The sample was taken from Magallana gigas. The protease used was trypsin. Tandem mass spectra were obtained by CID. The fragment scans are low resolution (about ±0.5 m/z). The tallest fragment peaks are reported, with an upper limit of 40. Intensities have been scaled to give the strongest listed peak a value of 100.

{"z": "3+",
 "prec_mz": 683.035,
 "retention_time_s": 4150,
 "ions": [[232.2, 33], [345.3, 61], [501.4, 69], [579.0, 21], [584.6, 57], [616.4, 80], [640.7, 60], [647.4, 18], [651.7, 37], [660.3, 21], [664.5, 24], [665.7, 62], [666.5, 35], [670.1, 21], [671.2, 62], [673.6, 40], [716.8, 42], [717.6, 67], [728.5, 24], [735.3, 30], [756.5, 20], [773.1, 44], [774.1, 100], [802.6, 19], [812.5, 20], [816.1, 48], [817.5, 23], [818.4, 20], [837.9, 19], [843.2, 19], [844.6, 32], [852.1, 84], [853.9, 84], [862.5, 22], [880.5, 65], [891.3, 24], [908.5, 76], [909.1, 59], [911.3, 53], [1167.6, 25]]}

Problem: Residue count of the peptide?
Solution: Number of residues: 17.

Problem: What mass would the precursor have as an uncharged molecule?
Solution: Taking the proton mass 1.00728 off the m/z and then multiplying by 3 gives 2046.083 Da.

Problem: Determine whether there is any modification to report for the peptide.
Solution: No, none to report.

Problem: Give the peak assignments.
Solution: y(2) 232.2, y(3) 345.3, y(5) 501.4, y(10)++ 579.0, b(9)++ 584.6, y(6) 616.4, y(11)++ 660.3, b(11)++ or y(12)++ 716.8, b(6) 728.5, y(13)-H2O++ 756.5, b(12)++ 774.1, b(13)++ 802.6, b(14)-H2O++ 843.2, b(14)++ 852.1, y(8)-H2O 862.5, y(8) 880.5, b(15)++ 908.5, y(15)++ 911.3, b(9) 1167.6

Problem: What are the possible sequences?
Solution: LIKYPIYFEYTDGVIGR
Certainty: secure, 99%